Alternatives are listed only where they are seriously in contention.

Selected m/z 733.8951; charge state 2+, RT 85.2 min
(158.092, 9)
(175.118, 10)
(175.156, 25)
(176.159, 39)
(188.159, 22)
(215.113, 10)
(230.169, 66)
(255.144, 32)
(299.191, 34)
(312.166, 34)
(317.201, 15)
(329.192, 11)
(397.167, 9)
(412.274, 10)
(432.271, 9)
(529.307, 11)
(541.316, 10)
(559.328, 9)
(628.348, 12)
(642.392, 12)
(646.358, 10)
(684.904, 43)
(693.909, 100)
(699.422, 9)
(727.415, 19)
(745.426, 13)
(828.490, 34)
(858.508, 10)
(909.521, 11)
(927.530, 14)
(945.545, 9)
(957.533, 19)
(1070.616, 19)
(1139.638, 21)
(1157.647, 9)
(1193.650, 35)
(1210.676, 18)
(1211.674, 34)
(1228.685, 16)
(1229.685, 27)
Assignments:
mz,ion
158.092,y(1)-NH3
175.118,y(1)
230.169,tag ion
255.144,y(2)-NH3
312.166,y(3)-NH3
329.192,y(3)
397.167,b(1)
412.274,b(2)-H3PO4
529.307,y(5)
541.316,b(3)-H3PO4
628.348,b(4)-H3PO4
642.392,y(6)
684.904,p-H3PO4²⁺
727.415,b(5)-H3PO4
828.490,y(8)
927.530,b(7)-H3PO4
957.533,y(9)
1070.616,y(10)
Interpretation: (tmt)-S(ph)LESVLSLGPR (confident, 99%)
PTMs: a TMT 6/10/11-plex tag on the N-terminus and phosphorylation on S1
Calculated monoisotopic mass: 1465.7745 Da
Backbone bonds with an ion: 7 of 10
Species: Homo sapiens
Residues whose order the peaks leave open: S4-V5, S7-L8, G9-P10

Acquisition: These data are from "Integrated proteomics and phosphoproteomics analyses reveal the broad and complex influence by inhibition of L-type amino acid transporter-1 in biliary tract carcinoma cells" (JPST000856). This one is from Homo sapiens. The sample: strain: KKU-213; material: biliary tract cancer cells; extract: IMAC phosphopeptide enrichment. For digestion, trypsin was used. Instrument: Q Exactive.